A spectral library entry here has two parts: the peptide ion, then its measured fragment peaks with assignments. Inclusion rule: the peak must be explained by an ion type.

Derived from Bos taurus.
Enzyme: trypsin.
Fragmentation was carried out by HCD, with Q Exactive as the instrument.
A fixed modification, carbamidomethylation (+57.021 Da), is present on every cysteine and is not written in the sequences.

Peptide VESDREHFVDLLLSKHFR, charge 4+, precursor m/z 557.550
158.092 8 y1-NH3+
175.119 29 y1+
201.124 59 a2+
216.135 13 int(SK)
227.175 11 int(LL)
229.119 26 b2+
230.127 28 y3++
285.134 8 b7+++
322.188 26 y2+
337.691 8 y5++
362.171 11 int(FVD)
427.193 16 b7++
442.218 12 y3-NH3+
450.774 13 y7++
459.246 56 y3+
500.727 20 b8++
507.316 8 y8++
550.261 16 b9++
553.286 13 p-NH3++++
564.829 11 y9++
587.344 19 y4+
607.775 66 b10++
664.320 12 b11++
664.817 13 b11++ isotope
667.021 14 y16+++
667.357 22 y16+++ isotope
674.373 100 y5+
710.035 21 y17+++
716.317 12 b6+
769.444 8 y6-H2O+
787.459 72 y6+
853.380 26 b7+
900.545 33 y7+
1013.625 13 y8+
1128.646 21 y9+
Confidence in the match: high, 99%

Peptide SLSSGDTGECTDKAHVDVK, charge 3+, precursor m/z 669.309
147.076 5 int(SS-CO)
147.113 11 y1+
157.062 2 int(SS-H2O)
173.129 100 a2+
175.071 5 int(SS)
201.123 23 b2+
246.181 17 y2+
270.146 4 b3-H2O+
288.154 4 b3+
361.209 10 y3+
460.279 7 y4+
597.337 8 y5+
730.333 3 y13++
796.475 6 y7+
816.362 6 y15++
903.410 7 y17++
1358.635 4 y12+
Confidence in the match: high, 99%